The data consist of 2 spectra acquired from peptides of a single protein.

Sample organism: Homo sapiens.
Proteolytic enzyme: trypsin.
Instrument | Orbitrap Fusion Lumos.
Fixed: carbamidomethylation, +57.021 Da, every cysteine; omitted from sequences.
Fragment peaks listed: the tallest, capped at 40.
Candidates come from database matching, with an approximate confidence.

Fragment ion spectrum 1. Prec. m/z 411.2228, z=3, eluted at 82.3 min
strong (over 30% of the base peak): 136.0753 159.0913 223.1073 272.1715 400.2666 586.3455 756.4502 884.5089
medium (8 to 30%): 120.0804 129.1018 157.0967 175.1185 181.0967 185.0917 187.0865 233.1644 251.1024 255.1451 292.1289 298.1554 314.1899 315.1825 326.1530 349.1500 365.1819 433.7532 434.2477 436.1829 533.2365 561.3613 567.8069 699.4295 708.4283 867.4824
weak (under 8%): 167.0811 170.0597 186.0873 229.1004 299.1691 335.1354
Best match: PSYQGIWKPR, probability 99%
Peak labels: y4 (586.3455), y2 (272.1715), y6 (756.4502), int SY-CO (223.1073), immonium W (159.0913), y3 (400.2666), immonium Y (136.0753), y7 (884.5089), y1 (175.1185), y2-NH3 (255.1451), y7-NH3 (867.4824), a2 (157.0967), y7-NH3^2 (434.2477), y5 (699.4295), int YQ (292.1289), b2 (185.0917), b5 (533.2365), int SYQG (436.1829), int SY (251.1024), y9^2 (567.8069), int YQG (349.1500), int WK (315.1825), b2-H2O (167.0811), int QGI (299.1691), int QG (186.0873)

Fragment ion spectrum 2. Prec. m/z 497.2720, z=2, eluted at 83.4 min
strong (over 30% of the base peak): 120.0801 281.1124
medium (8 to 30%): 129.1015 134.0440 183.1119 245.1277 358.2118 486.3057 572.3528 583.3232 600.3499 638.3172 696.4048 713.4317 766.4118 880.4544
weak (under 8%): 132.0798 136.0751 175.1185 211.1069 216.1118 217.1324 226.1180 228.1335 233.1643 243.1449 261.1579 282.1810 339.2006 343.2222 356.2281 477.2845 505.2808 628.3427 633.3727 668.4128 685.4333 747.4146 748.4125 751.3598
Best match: LNKPFLFD, probability 99%
Peak labels: immonium F (120.0801), y2 (281.1124), int PFL (358.2118), b6 (713.4317), y5 (638.3172), int PF (245.1277), a5 (572.3528), y6 (766.4118), y7 (880.4544), b5 (600.3499), y1 (134.0440), int KPFL (486.3057), b6-NH3 (696.4048), b5-NH3 (583.3232), b2 (228.1335), int PFLF (505.2808), b2-NH3 (211.1069), int FL (261.1579), int PF-CO (217.1324), int FL-CO (233.1643), int NK (243.1449), a6 (685.4333), b3 (356.2281), b3-NH3 (339.2006)

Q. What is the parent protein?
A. Calnexin (CANX, P27824).

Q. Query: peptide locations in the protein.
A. LNKPFLFD (135-142), PSYQGIWKPR (391-400).

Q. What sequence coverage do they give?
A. 18 of 592 residues; coverage 3%.